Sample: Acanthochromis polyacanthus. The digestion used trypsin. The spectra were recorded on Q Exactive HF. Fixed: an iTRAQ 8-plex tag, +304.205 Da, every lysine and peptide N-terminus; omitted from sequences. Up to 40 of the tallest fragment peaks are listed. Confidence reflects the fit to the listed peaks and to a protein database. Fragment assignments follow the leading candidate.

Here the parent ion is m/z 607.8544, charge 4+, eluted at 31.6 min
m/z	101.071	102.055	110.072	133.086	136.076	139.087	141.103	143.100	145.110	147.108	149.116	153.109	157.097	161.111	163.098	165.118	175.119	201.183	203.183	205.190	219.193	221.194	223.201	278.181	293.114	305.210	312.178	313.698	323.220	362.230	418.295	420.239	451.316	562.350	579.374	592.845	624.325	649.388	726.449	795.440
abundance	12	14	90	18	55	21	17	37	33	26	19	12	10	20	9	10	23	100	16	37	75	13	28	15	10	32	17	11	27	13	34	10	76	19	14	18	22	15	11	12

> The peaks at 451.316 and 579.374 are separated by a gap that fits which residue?
The peaks are 128.058 apart, matching glutamine (Q) with residue mass 128.059.

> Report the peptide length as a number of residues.
The peptide has 12 residues.

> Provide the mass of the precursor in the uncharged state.
2427.388 Da, found by subtracting 1.00728 from the m/z and multiplying the difference by 4.

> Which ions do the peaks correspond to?
451.316	y1 +K
579.374	y2 +Q
726.449	y3 +F
362.230	b1 +G
592.845	b5^2
649.388	b6^2 +I
795.440	b8^2 +YE
562.350	y2-NH3
101.071	immonium Q
102.055	immonium E
136.076	immonium Y
305.210	intact tag

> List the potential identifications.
{"GFKDQIYEIFQK": "high, 99%"}

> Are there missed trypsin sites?
1 altogether: after K3.

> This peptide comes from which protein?
RNA helicase (A0A3Q1GPB1), residues 196 to 207 (other genes whose proteins hold it: 1).

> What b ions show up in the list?
b1, b5, b6 and b8.

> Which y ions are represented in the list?
y1, y2 and y3.